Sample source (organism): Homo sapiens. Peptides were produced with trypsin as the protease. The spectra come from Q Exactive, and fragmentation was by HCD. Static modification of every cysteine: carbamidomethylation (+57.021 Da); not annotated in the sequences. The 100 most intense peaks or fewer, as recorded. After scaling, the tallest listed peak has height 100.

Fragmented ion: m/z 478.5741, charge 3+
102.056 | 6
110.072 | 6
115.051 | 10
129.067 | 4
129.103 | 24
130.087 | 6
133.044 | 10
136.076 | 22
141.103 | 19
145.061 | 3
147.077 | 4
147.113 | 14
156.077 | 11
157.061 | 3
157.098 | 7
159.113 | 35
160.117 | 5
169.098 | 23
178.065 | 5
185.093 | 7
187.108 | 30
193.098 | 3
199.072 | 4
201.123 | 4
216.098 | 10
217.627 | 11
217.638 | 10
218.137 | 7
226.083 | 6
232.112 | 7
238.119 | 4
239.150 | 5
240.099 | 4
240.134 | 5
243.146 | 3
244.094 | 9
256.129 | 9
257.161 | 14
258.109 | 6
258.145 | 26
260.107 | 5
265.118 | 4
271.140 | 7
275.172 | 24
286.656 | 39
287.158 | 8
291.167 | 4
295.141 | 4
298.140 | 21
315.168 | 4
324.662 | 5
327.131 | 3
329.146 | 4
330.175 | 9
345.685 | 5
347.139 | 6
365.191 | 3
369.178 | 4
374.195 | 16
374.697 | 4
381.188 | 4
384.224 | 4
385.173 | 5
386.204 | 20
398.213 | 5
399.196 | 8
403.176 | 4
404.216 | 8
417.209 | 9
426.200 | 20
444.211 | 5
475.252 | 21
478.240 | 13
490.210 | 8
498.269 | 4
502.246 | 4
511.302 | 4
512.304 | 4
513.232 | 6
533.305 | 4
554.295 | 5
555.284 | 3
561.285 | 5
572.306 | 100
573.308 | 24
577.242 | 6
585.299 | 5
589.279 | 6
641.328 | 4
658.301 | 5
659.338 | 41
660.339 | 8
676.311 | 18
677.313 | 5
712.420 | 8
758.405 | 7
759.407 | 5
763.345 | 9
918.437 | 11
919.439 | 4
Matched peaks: y(5) at 572.306, y(6) at 659.338, y(5)²⁺ at 286.656, a(2) at 159.113, b(2) at 187.108, y(2)-NH3 at 258.145, y(5) iso1 at 573.308, y(1)-H2O at 129.103, y(2) at 275.172, b(2)-H2O at 169.098, y(4) at 475.252, PAE internal at 298.140, y(3)-H2O at 386.204, PAEQ internal at 426.200, b(5) at 676.311, y(2)-H2O at 257.161, y(1) at 147.113, y(8) at 918.437, immonium C(cam) at 133.044, b(3)-H2O at 256.129, SSK(gg) internal at 417.209, y(6)²⁺ at 330.175, y(6) iso1 at 660.339, SK(gg)C internal at 490.210, y(3) at 404.216, y(5)²⁺ iso1 at 287.158, y(7) at 758.405, CV-CO internal at 232.112, SP internal at 185.093, SP-CO internal at 157.098, immonium E at 102.056, SSK(gg)C internal at 577.242, y(1)-NH3 at 130.087, SK(gg)CV internal at 589.279, CVS internal at 347.139, EQ internal at 258.109, SPAE internal at 385.173, CV internal at 260.107, a(2) iso1 at 160.117, y(7) iso1 at 759.407, b(5)-H2O at 658.301, y(5)-H2O at 554.295, b(5) iso1 at 677.313, b(4)-H2O at 498.269, K(gg)C internal at 403.176, K(gg)CV internal at 502.246, y(8) iso1 at 919.439, y(6)-H2O at 641.328, EQ-H2O internal at 240.099, AEQ internal at 329.146, y(5)-NH3 at 555.284
Call: VSSK(gg)CVSPAEQK [0.99]
Elemental formula: C58H100N18O22S
Theoretical neutral mass: 1432.6980 Da
Precursor error: +1.7 ppm
Share of listed intensity explained: 69%
Backbone bonds with an ion: 9 of 11
Source protein: UBX domain-containing protein 2A (UBXN2A, P68543)
Location: 47-58